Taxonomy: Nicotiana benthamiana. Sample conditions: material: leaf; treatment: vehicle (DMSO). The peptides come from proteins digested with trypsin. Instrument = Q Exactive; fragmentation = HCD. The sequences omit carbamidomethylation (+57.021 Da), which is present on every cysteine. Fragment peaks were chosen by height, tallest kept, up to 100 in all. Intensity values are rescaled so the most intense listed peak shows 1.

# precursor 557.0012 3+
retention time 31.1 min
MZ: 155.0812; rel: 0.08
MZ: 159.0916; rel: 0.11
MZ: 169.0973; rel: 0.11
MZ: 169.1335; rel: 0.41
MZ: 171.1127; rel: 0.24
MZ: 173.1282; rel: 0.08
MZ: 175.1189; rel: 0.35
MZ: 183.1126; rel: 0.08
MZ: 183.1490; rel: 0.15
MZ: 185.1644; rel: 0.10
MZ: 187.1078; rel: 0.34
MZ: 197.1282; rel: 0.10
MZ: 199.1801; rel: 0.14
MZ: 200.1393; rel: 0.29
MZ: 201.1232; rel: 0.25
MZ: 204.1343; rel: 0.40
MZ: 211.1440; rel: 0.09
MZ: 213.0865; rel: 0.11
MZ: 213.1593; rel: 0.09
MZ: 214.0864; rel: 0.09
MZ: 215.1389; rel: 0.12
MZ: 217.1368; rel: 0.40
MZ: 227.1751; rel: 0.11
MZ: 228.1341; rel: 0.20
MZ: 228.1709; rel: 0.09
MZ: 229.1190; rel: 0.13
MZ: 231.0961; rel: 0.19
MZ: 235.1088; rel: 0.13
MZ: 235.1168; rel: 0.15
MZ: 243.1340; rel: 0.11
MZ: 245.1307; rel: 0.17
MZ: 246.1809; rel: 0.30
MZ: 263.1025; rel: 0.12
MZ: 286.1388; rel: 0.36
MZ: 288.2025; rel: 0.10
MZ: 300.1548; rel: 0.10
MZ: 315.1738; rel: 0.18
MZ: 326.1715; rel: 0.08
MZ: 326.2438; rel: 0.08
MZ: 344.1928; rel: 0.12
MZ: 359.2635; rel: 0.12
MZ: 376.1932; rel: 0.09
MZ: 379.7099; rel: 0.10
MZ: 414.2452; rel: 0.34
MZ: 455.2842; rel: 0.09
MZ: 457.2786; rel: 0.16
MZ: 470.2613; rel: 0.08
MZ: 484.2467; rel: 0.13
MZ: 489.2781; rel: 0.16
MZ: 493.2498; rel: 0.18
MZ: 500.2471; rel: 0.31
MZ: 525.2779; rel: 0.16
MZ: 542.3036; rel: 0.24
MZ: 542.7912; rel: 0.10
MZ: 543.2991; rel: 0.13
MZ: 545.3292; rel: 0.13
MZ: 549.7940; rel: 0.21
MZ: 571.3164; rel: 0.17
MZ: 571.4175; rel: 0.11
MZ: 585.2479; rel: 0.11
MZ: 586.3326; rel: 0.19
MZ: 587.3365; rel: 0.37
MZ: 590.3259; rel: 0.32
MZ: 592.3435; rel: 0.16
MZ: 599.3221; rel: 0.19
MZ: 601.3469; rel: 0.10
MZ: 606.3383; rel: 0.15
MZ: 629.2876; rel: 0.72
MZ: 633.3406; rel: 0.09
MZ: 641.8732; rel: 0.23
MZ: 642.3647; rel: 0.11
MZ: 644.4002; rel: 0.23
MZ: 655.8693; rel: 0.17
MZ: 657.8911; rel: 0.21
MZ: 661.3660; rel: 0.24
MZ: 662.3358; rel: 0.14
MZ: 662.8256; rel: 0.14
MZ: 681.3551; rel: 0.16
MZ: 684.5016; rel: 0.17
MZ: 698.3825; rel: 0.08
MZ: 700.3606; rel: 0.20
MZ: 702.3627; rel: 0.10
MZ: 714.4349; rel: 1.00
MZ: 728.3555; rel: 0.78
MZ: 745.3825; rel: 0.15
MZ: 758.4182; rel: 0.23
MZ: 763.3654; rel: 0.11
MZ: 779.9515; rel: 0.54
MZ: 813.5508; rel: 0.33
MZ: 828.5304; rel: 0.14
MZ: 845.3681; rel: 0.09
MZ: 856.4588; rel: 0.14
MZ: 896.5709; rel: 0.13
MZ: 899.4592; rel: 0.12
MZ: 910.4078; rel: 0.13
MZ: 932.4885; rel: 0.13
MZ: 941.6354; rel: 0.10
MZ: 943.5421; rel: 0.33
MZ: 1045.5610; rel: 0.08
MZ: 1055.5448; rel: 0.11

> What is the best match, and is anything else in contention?
REVDEVKELIVIVK, 0.99

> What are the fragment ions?
728.3555 = b6, 629.2876 = b5, 813.5508 = y7, 500.2471 = b4, 246.1809 = y2, 549.7940 = b9 2+, 700.3606 = a6, 493.2498 = b8 2+, 655.8693 = b11 2+, 684.5016 = y6, 606.3383 = b10 2+, 856.4588 = b7, 484.2467 = b8-H2O 2+, 359.2635 = y3, 571.4175 = y5, 941.6354 = y8, 455.2842 = int(ELIV), 228.1709 = y2-H2O, 326.2438 = int(LIV)